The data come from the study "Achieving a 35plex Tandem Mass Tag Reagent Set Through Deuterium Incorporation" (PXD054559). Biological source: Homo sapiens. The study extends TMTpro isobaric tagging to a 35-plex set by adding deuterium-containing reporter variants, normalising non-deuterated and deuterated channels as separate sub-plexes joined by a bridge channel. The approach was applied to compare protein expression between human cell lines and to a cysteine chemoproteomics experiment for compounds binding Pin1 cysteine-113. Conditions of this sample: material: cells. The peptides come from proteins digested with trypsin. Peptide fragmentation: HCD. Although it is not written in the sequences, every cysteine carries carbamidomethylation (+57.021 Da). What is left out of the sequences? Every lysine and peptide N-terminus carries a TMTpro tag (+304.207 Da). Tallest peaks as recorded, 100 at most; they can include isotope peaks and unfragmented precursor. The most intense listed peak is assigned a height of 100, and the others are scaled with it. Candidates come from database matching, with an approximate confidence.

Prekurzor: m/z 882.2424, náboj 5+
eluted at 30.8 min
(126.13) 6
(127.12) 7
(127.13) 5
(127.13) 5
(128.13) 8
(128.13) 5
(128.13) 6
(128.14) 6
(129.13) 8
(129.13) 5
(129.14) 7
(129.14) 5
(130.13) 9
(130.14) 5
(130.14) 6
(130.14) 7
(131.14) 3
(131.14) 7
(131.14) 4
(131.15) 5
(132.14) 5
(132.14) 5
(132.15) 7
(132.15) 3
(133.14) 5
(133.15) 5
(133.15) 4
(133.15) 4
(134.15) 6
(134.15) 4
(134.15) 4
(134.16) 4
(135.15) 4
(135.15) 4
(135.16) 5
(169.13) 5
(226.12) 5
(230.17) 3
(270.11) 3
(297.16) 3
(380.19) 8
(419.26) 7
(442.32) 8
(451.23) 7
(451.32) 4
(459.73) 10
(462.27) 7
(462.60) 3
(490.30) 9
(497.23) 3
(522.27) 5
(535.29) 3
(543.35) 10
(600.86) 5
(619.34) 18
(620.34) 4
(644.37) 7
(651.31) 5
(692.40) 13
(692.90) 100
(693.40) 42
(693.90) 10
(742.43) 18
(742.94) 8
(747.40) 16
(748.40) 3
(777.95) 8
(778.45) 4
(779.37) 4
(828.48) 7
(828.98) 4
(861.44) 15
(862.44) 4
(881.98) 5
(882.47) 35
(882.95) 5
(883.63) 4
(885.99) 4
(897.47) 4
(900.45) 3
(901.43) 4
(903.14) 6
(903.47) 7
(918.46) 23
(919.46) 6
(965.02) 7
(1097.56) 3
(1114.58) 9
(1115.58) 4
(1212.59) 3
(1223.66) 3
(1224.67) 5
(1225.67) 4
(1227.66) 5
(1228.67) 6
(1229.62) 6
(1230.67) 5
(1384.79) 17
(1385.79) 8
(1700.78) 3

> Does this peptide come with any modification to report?
No modification to report.

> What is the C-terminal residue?
Lysine, written K.

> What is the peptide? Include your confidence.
{"NAEQNGPVDGQGDNPGPQAAEQGTDTAVPSDSDKK": 0.99}

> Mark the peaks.
y7^2 at 692.90; y7^2 isotope at 693.40; b6 at 918.46; b3 at 619.34; y8^2 at 742.43; y7 at 1384.79; b4 at 747.40; b5 at 861.44; y4^2 at 543.35; y7^2 2nd isotope at 693.90; b2 at 490.30; reporter at 130.13; b8 at 1114.58; y9^2 at 777.95; y7 isotope at 1385.79; y8^2 isotope at 742.94; y2^2 at 442.32; reporter at 129.13; reporter at 128.13; int PGPQ at 380.19; reporter at 129.14; y6^2 at 644.37; int PGPQA at 451.23; reporter at 131.14; b1 at 419.26; y7^3 at 462.27; y13^2 at 965.02; reporter at 132.15; y21^3 isotope at 903.47; reporter at 127.12; y10^2 at 828.48; reporter at 130.14; b6 isotope at 919.46; y21^3 at 903.14; reporter at 126.13; reporter at 130.14; reporter at 134.15; reporter at 128.14; b9 at 1229.62; reporter at 128.13; reporter at 130.14; reporter at 127.13; reporter at 129.13; reporter at 133.14; int PQ at 226.12; reporter at 127.13; reporter at 132.14; reporter at 131.15; reporter at 135.16; int PGPQAA at 522.27; reporter at 132.14; reporter at 129.14; reporter at 133.15; y5^2 at 600.86; reporter at 128.13; b5 isotope at 862.44; reporter at 134.15; y1 at 451.32; y11^2 at 885.99; reporter at 133.15; b6-17 at 901.43; y9^2 isotope at 778.45; reporter at 134.15; reporter at 133.15; reporter at 135.15; reporter at 135.15; b8 isotope at 1115.58; reporter at 131.14; reporter at 134.16; b3 isotope at 620.34; y10^2 isotope at 828.98; reporter at 132.15; b4 isotope at 748.40; reporter at 131.14; y7^3 isotope at 462.60; b8-17 at 1097.56; int PVDGQ at 497.23; b14 at 1700.78; int PQA at 297.16; b6-18 at 900.45; b9-17 at 1212.59

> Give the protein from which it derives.
Heat shock 70 kDa protein 4 (HSPA4, P34932), residues 799 to 833.

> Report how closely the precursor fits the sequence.
+1.7 ppm, based on a calculated m/z of 882.2409.

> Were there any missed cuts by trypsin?
The count is 1, after K34.